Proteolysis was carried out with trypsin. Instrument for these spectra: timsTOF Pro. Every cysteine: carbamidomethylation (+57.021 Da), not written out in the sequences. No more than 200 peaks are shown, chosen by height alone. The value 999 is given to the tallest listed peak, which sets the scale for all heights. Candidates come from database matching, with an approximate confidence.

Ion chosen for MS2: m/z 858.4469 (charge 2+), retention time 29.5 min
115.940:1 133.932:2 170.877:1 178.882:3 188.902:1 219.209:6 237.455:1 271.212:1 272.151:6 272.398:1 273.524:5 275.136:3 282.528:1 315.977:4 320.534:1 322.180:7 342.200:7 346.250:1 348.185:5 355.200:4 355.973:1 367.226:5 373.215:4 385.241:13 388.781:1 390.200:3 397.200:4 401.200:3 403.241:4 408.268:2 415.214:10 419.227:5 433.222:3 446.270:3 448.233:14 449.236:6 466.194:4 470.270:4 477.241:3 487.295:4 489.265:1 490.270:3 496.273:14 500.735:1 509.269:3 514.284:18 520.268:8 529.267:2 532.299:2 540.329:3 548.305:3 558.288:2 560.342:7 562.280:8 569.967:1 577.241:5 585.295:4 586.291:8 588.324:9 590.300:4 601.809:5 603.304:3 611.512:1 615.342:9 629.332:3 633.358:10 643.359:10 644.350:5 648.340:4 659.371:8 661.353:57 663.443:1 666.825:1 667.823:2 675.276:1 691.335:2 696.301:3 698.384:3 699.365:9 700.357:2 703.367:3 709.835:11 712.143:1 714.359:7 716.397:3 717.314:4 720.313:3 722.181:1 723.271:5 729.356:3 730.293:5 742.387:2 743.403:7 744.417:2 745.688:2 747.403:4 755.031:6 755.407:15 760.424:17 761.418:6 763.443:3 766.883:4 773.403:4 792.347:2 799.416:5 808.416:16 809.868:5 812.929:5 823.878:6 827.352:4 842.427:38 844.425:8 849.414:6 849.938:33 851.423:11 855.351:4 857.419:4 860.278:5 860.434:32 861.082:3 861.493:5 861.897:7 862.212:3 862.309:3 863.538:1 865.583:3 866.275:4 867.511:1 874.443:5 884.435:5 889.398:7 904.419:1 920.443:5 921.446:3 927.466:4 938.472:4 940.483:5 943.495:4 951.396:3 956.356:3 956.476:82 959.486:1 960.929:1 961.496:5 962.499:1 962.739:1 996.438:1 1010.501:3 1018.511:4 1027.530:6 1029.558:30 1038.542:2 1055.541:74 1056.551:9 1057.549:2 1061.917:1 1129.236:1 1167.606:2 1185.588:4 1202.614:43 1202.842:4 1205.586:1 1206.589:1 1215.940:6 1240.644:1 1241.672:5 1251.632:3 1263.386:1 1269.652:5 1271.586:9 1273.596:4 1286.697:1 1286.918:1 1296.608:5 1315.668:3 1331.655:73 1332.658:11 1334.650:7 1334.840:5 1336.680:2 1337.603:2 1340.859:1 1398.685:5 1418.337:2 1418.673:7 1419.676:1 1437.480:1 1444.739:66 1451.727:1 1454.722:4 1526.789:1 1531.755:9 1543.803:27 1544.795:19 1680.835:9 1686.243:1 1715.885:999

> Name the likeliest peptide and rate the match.
TAVLEFVNSGLHETAK
Estimated confidence: 0.99

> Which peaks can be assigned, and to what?
VLE internal = 342.200, b4 = 385.241, LEF internal = 390.200, y4 = 448.233, y4 iso1 = 449.236, VLEF internal = 489.265, b5-H2O = 496.273, b5 = 514.284, y5 = 585.295, y11²⁺ = 601.809, a6 = 633.358, b6 = 661.353, y6 = 698.384, b13²⁺ = 699.365, y13-NH3²⁺ = 714.359, y7 = 755.407, b7 = 760.424, y15-NH3²⁺ = 799.416, y8 = 842.427, prec-NH3²⁺ = 849.938, y9-H2O = 938.472, b9-H2O = 943.495, y9 = 956.476, b9 = 961.496, b9 iso1 = 962.499, b10 = 1018.511, y10 = 1055.541, y10 iso1 = 1056.551, y10 iso2 = 1057.549, y11-NH3 = 1185.588, y11 = 1202.614, b12-NH3 = 1251.632, y12 = 1331.655, y12 iso1 = 1332.658, y13 = 1444.739, y14-NH3 = 1526.789, y14 = 1543.803, y14 iso1 = 1544.795, prec = 1715.885